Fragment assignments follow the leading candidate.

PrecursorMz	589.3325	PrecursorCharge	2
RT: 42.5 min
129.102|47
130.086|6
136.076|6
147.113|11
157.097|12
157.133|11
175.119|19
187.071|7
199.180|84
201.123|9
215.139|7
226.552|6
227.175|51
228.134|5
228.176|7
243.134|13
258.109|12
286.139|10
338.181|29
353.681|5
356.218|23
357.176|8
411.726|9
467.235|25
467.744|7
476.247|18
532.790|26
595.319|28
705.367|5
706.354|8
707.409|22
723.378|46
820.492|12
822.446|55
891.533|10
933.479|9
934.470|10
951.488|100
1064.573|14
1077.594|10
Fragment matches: {"175.119": "y1+ +R", "338.181": "y2+ +Y", "595.319": "y4+ +KE", "723.378": "y5+ +Q", "822.446": "y6+ +V", "411.726": "y6++", "951.488": "y7+ +E", "476.247": "y7++", "1064.573": "y8+ +L", "532.790": "y8++", "227.175": "b2+ +LL", "356.218": "b3+ +E", "705.367": "y5-H2O+", "706.354": "y5-NH3+", "353.681": "y5-NH3++", "933.479": "y7-H2O+", "934.470": "y7-NH3+", "199.180": "a2+", "215.139": "int(LE-CO)", "228.134": "int(VQ)", "243.134": "int(LE)", "357.176": "int(EVQ)", "136.076": "Imm-Y"}
Top hit: LLEVQKEYR
Reliability: near certain
Mods: none
Precursor mass error: +0.1 ppm
Intensity explained: 72%
Bond coverage: 7 of 8
Protein match: NADH-quinone oxidoreductase, E subunit (Ferpe_0860, H9UBT1)
Position in protein: 27-35
Species: Fervidobacterium pennivorans
Termini: one end was not made by the enzyme

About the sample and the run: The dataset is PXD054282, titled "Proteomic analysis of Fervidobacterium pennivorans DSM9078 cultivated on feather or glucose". organism=Fervidobacterium pennivorans DSM 9078. Sample conditions: strain: DSM 9078; genome: CP003260. Enzyme: trypsin. The instrument was Orbitrap Exploris 480.